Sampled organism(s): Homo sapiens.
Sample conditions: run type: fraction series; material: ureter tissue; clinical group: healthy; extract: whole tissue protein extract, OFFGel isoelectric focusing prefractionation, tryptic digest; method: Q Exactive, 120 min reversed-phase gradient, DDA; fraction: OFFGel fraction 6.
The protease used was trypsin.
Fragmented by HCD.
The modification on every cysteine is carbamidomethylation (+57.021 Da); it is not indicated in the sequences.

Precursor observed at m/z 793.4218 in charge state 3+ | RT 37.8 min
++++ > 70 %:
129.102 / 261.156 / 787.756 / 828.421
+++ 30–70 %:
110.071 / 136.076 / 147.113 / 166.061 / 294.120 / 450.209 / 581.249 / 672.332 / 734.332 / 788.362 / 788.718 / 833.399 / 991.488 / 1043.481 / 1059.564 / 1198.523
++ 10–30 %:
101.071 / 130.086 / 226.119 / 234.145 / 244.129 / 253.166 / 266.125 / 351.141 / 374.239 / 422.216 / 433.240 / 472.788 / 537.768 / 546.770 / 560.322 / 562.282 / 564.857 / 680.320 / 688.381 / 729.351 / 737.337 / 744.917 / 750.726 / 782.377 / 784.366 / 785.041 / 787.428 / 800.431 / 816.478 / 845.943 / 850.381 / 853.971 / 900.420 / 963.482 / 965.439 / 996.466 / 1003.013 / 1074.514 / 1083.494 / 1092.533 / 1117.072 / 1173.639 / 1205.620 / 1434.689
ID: LRTEGDGVYTLNDKKQWINK
Match confidence: confident
Molecular formula: C105H168N30O33 | Calculated monoisotopic mass: 2377.2390 Da | Measured neutral mass: 2377.244 Da
Fragment matches:
101.07 Q immonium
129.10 y(1)-H2O
130.09 y(1)-NH3
136.08 Y immonium
147.11 y(1)
244.13 y(2)-NH3
253.17 b(2)-NH3
261.16 y(2)
374.24 y(3)
472.79 y(7) 2+
537.77 b(10)-H2O 2+
546.77 b(10) 2+
560.32 y(4)
672.33 b(6)
688.38 y(5)
729.35 b(7)
787.43 parent-H2O 3+
800.43 a(8)
816.48 y(6)
828.42 b(8)
845.94 b(15) 2+
853.97 y(14) 2+
991.49 b(9)
1003.01 b(17) 2+
1059.56 b(18) 2+
1074.51 b(10)-H2O
1092.53 b(10)
1173.64 y(9)
1205.62 b(11)
1434.69 b(13)